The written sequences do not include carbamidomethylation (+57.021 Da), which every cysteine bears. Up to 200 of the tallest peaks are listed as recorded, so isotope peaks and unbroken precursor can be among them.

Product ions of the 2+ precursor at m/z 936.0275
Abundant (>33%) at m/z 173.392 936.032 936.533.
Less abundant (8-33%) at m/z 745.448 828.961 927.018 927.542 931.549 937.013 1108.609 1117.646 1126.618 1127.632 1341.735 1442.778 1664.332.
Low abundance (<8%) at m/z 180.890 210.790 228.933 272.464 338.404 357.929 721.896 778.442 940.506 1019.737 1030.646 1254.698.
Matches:
1. TITLTSHSVSVPLTLSSK: 0.90
Modifications: none; Molecular formula: C82H143N21O28; Theoretical neutral mass: 1870.0411 Da; Intensity explained: 74%; Protein match: Uncharacterized protein (FEAC_18150, A0A0D8FT46); Protein positions: 487-504; Protein's organism: Ferrimicrobium acidiphilum; Measured neutral mass: 1870.040 Da; Residues whose order the peaks leave open: T1-I2, S8-V9, S10-V11, P12-K18
Peak assignments: 936.032 precursor++, 936.533 precursor++ M+1, 745.448 y7+, 1108.609 b11-H2O+, 1117.646 y11+, 828.961 y16++, 1126.618 b11+, 931.549 y9+, 1341.735 y13+, 1442.778 y14+, 927.018 precursor-H2O++, 1254.698 y12+, 940.506 b9+, 721.896 y14++, 778.442 y15++

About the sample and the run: Sample: Ferrimicrobium acidiphilum DSM 19497. Sample conditions: run type: fraction series; strain: DSM 19497; material: cells; fraction: basic reverse phase fraction 02. Digestion enzyme: trypsin. The instrument in this experiment was Orbitrap Fusion; ions were fragmented by HCD.